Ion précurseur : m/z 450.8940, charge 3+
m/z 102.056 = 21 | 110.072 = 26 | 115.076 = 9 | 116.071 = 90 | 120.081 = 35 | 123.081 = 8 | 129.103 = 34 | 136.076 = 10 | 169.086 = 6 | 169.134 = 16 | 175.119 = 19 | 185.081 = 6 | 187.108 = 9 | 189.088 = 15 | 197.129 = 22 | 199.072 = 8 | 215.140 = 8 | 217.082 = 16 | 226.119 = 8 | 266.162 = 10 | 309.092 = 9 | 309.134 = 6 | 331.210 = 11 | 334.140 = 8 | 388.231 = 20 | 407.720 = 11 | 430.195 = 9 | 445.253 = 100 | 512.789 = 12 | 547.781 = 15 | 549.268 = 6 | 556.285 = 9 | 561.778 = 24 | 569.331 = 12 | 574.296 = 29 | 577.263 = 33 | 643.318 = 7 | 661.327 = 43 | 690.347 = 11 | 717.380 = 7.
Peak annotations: {"102.056": "immonium E", "120.081": "immonium F", "175.119": "y1", "189.088": "int(SE-CO)", "199.072": "int(SE-H2O)", "217.082": "int(SE)", "226.119": "b2-H2O", "331.210": "y3", "334.140": "int(GEF)", "388.231": "y4", "430.195": "b4", "445.253": "y5", "549.268": "a5", "556.285": "y6-H2O", "574.296": "y6", "577.263": "b5", "643.318": "y7-H2O", "661.327": "y7", "690.347": "b6"}
What it could be:
* DKGEFLSEGGGVR (prob. 90%)
PTMs: none
Theoretical neutral mass: 1349.6575 Da
Matched intensity: 54%
Bonds covered: 8 of 12
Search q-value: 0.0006
Species: Mus musculus

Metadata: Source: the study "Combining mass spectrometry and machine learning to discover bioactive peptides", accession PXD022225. The sample analysed here came from Mus musculus. No enzymatic digestion preceded the measurement of these peptides. Fragment ions were generated by HCD.